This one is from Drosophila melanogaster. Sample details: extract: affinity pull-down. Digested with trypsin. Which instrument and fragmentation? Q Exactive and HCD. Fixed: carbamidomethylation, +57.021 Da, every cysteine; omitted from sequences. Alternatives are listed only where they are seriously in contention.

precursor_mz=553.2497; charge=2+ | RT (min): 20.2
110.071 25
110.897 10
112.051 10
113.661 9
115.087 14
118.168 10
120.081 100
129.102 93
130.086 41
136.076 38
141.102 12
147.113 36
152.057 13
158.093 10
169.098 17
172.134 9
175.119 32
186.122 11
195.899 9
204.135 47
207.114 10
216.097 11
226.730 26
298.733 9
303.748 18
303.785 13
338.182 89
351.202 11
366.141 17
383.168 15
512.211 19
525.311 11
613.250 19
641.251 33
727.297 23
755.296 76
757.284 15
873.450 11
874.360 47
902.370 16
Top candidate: [-17.0265]-QDREENFGK (confident)
Mods: cyclisation to pyroglutamate on the N-terminus
Molecular formula: C46H68N14O18
Calculated monoisotopic mass: 1104.4836 Da
Precursor error: +1.1 ppm
Backbone bonds with an ion: 6 of 8
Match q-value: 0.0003
Order not shown by the fragments: Q1-R3
Ion assignments: 120.081 -> Imm-F, 129.102 -> y1-H2O, 130.086 -> y1-NH3, 147.113 -> y1, 186.122 -> y2-H2O, 204.135 -> y2, 351.202 -> y3, 366.141 -> b3-NH3, 383.168 -> b3, 512.211 -> b4, 641.251 -> b5, 727.297 -> a6, 755.296 -> b6, 902.370 -> b7